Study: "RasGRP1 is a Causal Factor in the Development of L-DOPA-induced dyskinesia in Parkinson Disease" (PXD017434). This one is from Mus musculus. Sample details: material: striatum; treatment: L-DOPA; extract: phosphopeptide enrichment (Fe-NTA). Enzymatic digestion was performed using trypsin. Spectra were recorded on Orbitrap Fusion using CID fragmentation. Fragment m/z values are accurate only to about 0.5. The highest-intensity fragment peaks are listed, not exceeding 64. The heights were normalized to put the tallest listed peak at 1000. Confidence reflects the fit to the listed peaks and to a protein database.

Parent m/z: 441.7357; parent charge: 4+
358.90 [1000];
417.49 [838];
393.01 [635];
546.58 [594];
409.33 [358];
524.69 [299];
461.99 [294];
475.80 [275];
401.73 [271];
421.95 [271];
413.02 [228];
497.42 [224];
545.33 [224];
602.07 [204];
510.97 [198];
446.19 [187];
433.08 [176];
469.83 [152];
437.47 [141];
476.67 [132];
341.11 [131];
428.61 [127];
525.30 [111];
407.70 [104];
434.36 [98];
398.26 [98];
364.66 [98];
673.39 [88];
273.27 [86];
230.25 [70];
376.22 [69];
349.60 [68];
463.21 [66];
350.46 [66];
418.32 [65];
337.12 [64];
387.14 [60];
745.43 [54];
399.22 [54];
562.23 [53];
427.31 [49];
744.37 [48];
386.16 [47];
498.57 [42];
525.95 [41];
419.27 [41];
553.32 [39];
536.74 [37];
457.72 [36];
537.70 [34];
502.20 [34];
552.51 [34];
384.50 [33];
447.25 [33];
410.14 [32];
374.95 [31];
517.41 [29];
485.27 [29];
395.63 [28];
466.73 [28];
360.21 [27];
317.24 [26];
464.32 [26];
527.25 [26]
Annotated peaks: 376.22 y1+ +K(+229.16), 358.90 y4++ +PSR, 510.97 y6++ +HS(+79.97), 341.11 y6+++, 546.58 y7++ +A, 317.24 b1+ +(+229.16)-S, 446.19 b2+ +E, 545.33 b3+ +V, 673.39 b4+ +Q, 744.37 b5+ +A, 461.99 y6-H3PO4++, 497.42 y7-H3PO4++, 475.80 b7-H3PO4++, 517.41 a3+, 524.69 b7++ or b8-H3PO4++, 417.49 precursor-H3PO4++++, 437.47 precursor-H2O++++, 447.25 b2+ isotope
Best match: (+229.16)-SEVQAHS(+79.97)PSRK(+229.16), near certain, 98%
Mods: a TMT 6/10/11-plex tag on the N-terminus, phosphorylation on S7 and a TMT 6/10/11-plex tag on K11 | Elemental formula: C66[13C]8H125N20[15N]2O25P | Calculated monoisotopic mass: 1762.9133 Da | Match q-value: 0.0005 | Protein match: Microtubule-associated protein 2 (Map2, P20357) | Protein positions: 1479-1489 | Protein's organism: Mus musculus